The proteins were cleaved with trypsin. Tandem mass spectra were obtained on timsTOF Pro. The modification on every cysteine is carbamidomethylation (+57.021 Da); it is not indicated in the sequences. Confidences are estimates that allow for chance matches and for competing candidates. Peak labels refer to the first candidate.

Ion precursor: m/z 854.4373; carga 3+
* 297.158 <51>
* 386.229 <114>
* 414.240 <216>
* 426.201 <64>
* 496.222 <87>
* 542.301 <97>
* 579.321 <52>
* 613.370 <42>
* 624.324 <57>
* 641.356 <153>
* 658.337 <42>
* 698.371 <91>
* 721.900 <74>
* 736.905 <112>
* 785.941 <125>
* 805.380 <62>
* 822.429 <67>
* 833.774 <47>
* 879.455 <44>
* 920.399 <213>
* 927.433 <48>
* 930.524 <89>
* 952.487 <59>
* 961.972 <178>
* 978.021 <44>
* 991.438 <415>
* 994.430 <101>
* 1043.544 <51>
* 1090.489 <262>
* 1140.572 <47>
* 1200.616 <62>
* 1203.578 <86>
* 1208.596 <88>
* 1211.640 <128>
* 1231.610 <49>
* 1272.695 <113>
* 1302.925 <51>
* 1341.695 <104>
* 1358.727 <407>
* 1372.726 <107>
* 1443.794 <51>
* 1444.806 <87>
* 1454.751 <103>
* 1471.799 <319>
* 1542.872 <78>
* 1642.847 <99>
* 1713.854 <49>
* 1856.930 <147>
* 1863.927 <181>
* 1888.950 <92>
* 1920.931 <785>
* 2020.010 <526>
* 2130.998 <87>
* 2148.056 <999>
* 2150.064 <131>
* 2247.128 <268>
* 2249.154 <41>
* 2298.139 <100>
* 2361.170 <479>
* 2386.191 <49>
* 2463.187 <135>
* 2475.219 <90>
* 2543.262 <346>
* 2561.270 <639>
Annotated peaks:
658.34	y6
805.38	y7 +M(+15.99)
920.40	y8 +D
991.44	y9 +A
496.22	y9^2+
1090.49	y10 +V
1203.58	y11 +L
1863.93	y16
1920.93	y17 +G
2020.01	y18 +V
2247.13	y20 +VQ
2361.17	y21 +N
1231.61	y22^2+ +T
414.24	b4
542.30	b5 +Q
641.36	b6 +V
698.37	b7 +G
1211.64	b11
1358.73	b12 +F
1471.80	b13 +L
785.94	b14^2+ +V
952.49	b17^2+ +ADM(+15.99)
2148.06	b19 +DE
927.43	y9-CH4SO
297.16	b3-H2O
624.32	b6-NH3
1341.70	b12-NH3
1454.75	b13-NH3
2131.00	b19-NH3
Proposed peptide: VTNVQVGPRPYFLVADM(+15.99)DEGPLK [very high]
PTMs: oxidation on M17
Chemical formula: C115H181N29O35S
Theoretical neutral mass: 2560.2996 Da
Intensity explained: 64%
Neutral mass: 2560.290 Da
Stretches of unproven order: P8-Y11, D18-E19, G20-K23